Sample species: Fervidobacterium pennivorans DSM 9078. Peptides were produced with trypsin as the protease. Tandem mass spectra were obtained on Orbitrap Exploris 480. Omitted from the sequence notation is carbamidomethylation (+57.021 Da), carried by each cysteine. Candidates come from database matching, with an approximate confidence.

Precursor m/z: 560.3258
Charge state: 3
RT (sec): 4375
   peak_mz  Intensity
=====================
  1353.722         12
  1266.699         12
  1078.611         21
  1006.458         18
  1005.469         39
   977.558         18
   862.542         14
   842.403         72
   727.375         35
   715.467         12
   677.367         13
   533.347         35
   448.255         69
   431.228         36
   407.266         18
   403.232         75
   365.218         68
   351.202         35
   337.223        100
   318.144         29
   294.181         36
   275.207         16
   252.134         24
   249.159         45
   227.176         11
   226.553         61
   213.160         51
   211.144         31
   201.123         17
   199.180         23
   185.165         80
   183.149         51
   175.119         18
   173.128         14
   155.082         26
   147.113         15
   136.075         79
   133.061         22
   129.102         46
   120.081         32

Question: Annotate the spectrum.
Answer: [(185.165, "a2"), (213.160, "b2"), (129.102, "y1-H2O"), (120.081, "immonium F"), (1078.611, "y9"), (977.558, "y8"), (275.207, "y2"), (147.113, "y1"), (862.542, "y7"), (677.367, "y12++"), (1266.699, "y11"), (715.467, "y6"), (1353.722, "y12")]

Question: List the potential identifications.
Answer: VLLSSTTDFDIVIKK [99%]

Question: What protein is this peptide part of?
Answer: Uncharacterized protein (Ferpe_1343, H9UD27), residues 352 to 366.

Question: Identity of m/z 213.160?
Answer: The peak at m/z 213.160 belongs to b2, i.e. the first 2 residues (VL), charge 1+.

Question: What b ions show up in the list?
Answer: b2.

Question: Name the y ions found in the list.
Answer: y1, y2, y6, y7, y8, y9, y11 and y12.